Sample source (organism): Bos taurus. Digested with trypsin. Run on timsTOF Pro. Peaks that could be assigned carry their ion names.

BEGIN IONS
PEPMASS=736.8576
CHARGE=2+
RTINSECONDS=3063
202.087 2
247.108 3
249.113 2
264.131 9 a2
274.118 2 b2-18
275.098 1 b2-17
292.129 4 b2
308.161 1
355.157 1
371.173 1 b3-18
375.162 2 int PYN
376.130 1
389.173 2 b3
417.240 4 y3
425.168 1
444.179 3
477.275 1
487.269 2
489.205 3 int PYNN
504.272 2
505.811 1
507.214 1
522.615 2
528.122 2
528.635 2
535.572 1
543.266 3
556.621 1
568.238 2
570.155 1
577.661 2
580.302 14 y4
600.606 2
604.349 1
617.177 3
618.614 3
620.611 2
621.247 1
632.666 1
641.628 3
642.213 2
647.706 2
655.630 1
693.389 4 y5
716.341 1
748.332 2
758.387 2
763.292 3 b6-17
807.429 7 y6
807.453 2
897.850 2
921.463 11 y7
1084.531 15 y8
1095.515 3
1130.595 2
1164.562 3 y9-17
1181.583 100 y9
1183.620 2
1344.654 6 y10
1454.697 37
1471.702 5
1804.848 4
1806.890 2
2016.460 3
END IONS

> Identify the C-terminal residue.
R (arginine).

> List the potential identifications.
#1 QYPYNNLYLER: 0.99